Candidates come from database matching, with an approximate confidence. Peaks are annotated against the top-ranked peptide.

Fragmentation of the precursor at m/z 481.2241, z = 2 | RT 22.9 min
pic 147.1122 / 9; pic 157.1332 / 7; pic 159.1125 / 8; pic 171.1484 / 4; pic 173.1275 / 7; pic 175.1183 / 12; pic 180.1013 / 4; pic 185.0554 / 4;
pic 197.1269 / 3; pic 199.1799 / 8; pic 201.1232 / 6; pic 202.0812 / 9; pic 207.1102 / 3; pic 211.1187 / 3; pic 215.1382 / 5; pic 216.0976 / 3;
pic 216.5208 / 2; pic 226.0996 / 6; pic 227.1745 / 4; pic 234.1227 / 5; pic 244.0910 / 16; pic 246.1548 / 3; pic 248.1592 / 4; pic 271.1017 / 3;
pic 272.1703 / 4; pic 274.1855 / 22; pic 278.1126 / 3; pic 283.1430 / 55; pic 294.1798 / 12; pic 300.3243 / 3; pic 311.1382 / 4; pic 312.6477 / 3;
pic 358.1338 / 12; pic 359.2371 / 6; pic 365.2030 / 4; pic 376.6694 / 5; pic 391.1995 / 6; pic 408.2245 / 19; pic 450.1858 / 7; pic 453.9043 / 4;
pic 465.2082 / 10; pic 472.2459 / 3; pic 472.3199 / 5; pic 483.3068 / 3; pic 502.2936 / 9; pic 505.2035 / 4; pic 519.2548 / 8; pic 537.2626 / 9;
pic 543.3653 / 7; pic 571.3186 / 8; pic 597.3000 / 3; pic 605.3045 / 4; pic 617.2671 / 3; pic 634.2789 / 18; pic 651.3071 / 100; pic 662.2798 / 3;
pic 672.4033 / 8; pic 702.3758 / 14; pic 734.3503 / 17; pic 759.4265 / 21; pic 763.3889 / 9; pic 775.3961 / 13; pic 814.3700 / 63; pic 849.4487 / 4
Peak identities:
* 147.11 = y1 +K
* 294.18 = y2 +F
* 408.22 = y3 +N
* 537.26 = y4 +E
* 651.31 = y5 +N
* 814.37 = y6 +Y
* 311.14 = b2 +FY
* 391.20 = y3-NH3
* 519.25 = y4-H2O
* 634.28 = y5-NH3
* 283.14 = a2
* 216.10 = internal NE-CO
* 244.09 = internal NE
* 278.11 = internal YN
* 358.13 = internal NEN
* 505.20 = internal NENF
Assignment: FYNENFK, confident, 99%
Chemical formula: C46H60N10O13; Monoisotopic mass: 960.4341 Da; Bond coverage: 6 of 6; Protein's organism: Arabidopsis thaliana; Precursor neutral mass: 960.434 Da; Order not fixed by the main ion series: none

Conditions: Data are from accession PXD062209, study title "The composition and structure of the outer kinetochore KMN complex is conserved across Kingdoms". Derived from Arabidopsis thaliana. Sample details: material: cell suspension culture; extract: GSrhino affinity purification, on-bead digest. Peptides were generated by digestion with trypsin. Mass spectrometer: Q Exactive.